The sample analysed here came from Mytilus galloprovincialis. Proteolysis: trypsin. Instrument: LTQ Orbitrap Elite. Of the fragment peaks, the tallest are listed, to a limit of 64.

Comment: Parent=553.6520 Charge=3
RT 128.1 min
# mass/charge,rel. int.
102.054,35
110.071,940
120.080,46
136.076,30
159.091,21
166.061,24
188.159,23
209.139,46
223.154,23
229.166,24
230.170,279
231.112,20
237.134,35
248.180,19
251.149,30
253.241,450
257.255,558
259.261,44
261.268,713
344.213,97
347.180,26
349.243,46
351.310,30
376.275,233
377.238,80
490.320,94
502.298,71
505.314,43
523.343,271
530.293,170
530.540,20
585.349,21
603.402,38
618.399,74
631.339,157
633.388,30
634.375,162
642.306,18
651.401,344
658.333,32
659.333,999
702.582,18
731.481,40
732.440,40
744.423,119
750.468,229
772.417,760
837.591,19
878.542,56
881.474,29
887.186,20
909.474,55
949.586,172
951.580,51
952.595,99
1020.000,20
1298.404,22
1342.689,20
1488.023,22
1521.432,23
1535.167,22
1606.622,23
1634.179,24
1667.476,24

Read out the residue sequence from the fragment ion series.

Since the precursor at m/z 553.6520 has charge 3+, its neutral mass is 1657.934 Da.

y series, C-terminal end first, starting from the mass of water plus a proton (19.018):
y1 376.275: +357.257 = K(+229.16)
y2 523.343: +147.068 = F
y3 651.401: +128.058 = Q
y4 750.468: +99.067 = V
Last y -> MH+ (whole peptide): 908.47 = a gap of unknown composition

b-ion series, N-terminus onward, starting at 1.007 (a proton):
b1 344.213: +343.206 = N with the terminal +229.16
b2 530.293: +186.080 = W
b3 659.333: +129.040 = E
b4 772.417: +113.084 = L/I
b5 909.474: +137.057 = H

The peptide that matches is [+229.1629]-NWELHVQFK[+229.1629], with a calculated mass of 1657.935 Da. The mass differences alone cannot distinguish L from I.

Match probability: 99%
Peaks accounted for: y1 = 376.275, y2 = 523.343, y3 = 651.401, y4 = 750.468, b1 = 344.213, b2 = 530.293, b3 = 659.333, b4 = 772.417, b5 = 909.474, y3-H2O = 633.388, y3-NH3 = 634.375, b3-NH3 = 642.306, a2 = 502.298, a3 = 631.339, a4 = 744.423, int. HV-CO = 209.139, int. LH-CO = 223.154, int. HV = 237.134, int. LH = 251.149, imm. E = 102.054, imm. H = 110.071, imm. F = 120.080, imm. W = 159.091, tag ion = 230.170